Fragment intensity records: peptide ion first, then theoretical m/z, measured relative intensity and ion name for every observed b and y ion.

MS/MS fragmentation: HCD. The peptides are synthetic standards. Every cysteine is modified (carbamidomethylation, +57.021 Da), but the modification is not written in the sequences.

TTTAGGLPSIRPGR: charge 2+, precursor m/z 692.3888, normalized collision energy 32
175.12 28 y1
203.10 22 b2
304.15 9 b3
329.19 56 y3
375.19 7 b4
391.74 46 y7++
448.28 12 y8++
489.23 7 b6
505.30 13 y10++
540.82 25 y11++
591.34 59 y12++
602.31 7 b7
641.86 16 y13++
685.41 8 y6
782.46 100 y7
952.57 10 y9
1009.59 39 y10
1055.58 24 b11
1080.63 21 y11
1181.67 12 y12
1209.66 13 b13

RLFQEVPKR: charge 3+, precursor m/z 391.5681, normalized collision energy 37
175.12 52 y1
200.64 13 y3++
250.17 1 y4++
270.19 21 b2
273.16 1 b4++
303.21 14 y2
400.27 100 y3
417.26 44 b3
499.34 13 y4
545.32 39 b4
628.38 9 y5
674.36 43 b5
756.44 1 y6

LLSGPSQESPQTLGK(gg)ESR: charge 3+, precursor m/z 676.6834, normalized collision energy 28
175.12 4 y1
227.18 38 b2
262.15 11 y2
314.21 8 b3
317.17 2 y4++
345.68 4 y5++
371.23 3 b4
391.19 10 y3
402.22 7 y6++
452.75 5 y7++
565.30 36 y9++
608.82 10 y10++
633.33 11 y4
683.37 3 b7
690.35 83 y5
737.37 5 y12++
780.88 6 y13++
803.44 28 y6
812.41 5 b8
829.41 38 y14++
857.92 32 y15++
899.45 12 b9
901.44 100 y16++
904.48 36 y7
957.98 8 y17++
996.50 1 b10
1032.54 6 y8
1124.56 3 b11
1129.60 40 y9
1216.63 18 y10
1225.61 2 b12
1345.67 9 y11
1473.73 1 y12